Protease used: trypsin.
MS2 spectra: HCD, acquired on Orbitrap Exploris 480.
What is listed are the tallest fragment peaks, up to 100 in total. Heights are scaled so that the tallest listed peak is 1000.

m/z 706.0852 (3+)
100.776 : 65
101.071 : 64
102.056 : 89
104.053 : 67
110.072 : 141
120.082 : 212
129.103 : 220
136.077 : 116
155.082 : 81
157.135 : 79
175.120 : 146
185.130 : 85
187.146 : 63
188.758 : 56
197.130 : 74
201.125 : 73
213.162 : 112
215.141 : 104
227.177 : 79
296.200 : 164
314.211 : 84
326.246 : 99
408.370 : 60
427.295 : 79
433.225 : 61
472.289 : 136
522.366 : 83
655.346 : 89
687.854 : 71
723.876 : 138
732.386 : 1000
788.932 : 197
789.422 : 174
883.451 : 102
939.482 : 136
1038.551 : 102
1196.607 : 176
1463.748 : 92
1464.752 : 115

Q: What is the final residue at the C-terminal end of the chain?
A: Arginine (R)

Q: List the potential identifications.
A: LTVLLLPGIGTVENLEHAAR, probability 0.90

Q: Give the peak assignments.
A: [(175.120, "y1"), (939.482, "y8"), (1038.551, "y9"), (1196.607, "y11"), (655.346, "y12++"), (1463.748, "y14"), (732.386, "y14++"), (788.932, "y15++"), (215.141, "b2"), (314.211, "b3"), (427.295, "b4"), (723.876, "y14-NH3++"), (197.130, "b2-H2O"), (296.200, "b3-H2O"), (522.366, "b5-H2O"), (187.146, "a2"), (155.082, "internal PG"), (201.125, "internal TV"), (213.162, "internal VL"), (227.177, "internal LL"), (326.246, "internal VLL"), (102.056, "imm E"), (110.072, "imm H"), (1464.752, "y14 isotope")]

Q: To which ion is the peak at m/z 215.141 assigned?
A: The peak at m/z 215.141 is assigned to b2, which represents the first 2 residues (LT), charge 1+.

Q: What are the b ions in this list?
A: b2, b3 and b4.

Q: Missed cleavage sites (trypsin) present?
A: No, none.